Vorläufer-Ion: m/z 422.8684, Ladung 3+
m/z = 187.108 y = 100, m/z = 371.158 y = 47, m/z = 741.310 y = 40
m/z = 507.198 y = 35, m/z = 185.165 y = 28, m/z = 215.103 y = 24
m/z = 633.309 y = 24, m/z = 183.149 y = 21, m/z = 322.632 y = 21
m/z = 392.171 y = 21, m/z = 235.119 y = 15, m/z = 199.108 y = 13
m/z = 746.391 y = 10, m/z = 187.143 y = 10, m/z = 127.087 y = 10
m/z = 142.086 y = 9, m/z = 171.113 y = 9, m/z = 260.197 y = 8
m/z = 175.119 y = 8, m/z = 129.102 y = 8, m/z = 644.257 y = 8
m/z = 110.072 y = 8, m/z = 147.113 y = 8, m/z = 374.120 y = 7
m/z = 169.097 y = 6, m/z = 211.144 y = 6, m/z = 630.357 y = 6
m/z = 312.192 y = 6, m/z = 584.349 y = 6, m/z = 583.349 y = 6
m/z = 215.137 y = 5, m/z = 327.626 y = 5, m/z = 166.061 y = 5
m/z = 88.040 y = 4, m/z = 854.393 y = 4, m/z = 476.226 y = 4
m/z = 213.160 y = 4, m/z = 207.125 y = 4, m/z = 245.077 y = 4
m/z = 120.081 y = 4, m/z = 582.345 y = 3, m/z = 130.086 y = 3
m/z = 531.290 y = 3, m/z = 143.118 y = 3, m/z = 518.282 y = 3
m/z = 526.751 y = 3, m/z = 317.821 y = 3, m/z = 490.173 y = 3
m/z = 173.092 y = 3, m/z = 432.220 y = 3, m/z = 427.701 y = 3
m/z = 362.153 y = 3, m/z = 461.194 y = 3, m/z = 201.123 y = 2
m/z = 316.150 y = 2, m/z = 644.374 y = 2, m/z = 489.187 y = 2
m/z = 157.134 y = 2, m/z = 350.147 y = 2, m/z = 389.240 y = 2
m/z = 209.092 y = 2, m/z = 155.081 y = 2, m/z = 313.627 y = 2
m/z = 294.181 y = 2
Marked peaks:
88.04,a1
110.07,imm. H
171.11,int TP-CO
175.12,y1
183.15,int PI-CO
187.11,a2
199.11,int TP
201.12,int VT
207.13,int PH-CO
211.14,int PI
215.10,b2
235.12,int PH
294.18,int TPI-H2O
312.19,int TPI
316.15,b3
317.82,y8^3
322.63,y5^2
350.15,int PHN[Deamidated]
371.16,y6^2
392.17,y3
427.70,y7^2
476.23,y8^2
489.19,y4-H2O
490.17,y4-NH3
507.20,y4
526.75,y9^2
644.26,y5
741.31,y6
854.39,y7
First choice: DVTPIPHN[Deamidated]GC[Carbamidomethyl]R 0.99
Formula: C52H83N17O18S; Theoretical neutral mass: 1265.5823 Da; Bonds covered: 8 of 10; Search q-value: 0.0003; Protein: Small ribosomal subunit protein uS11 (rpsK, Q1D750); Protein positions: 129-139; Order taken from the database: D1-V2, G9-C10

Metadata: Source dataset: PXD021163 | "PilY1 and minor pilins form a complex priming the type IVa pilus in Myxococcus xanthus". The biological source of the sample is Myxococcus xanthus DK 1622. Conditions of this sample: strain: DK1622 derivative. Digestion was done with trypsin. The measurements were made on Q Exactive.